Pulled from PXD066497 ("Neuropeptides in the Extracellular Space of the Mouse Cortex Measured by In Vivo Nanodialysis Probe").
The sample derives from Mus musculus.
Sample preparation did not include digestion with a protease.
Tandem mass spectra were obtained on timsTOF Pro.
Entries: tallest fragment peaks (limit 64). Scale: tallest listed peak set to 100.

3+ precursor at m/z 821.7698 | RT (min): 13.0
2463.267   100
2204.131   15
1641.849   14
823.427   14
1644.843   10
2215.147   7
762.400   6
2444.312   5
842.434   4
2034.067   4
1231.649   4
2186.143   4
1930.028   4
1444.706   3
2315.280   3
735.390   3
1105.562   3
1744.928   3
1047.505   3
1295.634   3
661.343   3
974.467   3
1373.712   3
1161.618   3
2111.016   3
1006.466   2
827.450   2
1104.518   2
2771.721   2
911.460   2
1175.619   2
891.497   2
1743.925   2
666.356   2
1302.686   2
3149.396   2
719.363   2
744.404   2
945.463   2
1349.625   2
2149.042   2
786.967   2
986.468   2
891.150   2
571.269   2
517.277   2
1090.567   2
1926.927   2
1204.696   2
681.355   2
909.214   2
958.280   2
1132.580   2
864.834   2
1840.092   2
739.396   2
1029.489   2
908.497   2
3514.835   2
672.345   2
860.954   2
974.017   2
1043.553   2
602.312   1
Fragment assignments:
| m/z | ion |
|---|---|
| 661.343 | y6 |
| 762.400 | y7 |
| 1090.567 | y10 |
| 1161.618 | y11 |
| 666.356 | y13^2+ |
| 744.404 | y15^2+ |
| 1744.928 | y17 |
| 908.497 | y18^2+ |
| 974.017 | y19^2+ |
| 2034.067 | y20 |
| 2204.131 | y22 |
| 517.277 | b5 |
| 719.363 | b7 |
| 1132.580 | b11 |
| 1231.649 | b12 |
| 1302.686 | b13 |
| 1373.712 | b14 |
| 735.390 | y15-H2O^2+ |
| 1930.028 | y19-NH3 |
| 2186.143 | y22-H2O |
| 842.434 | b17-H2O^2+ |
Plausible peptides:
1) MKGLSMAKEGVVAAAEKTKQGVTE (99%)
Mods: none
Chemical formula: C104H183N29O35S2
Precursor error: +0.1 ppm
Intensity explained: 24%
Backbone bonds with an ion: 12 of 23
Protein: Beta-synuclein (Sncb, Q91ZZ3)
Position in protein: 5-28
Organism: Mus musculus
Observed mass: 2462.288 Da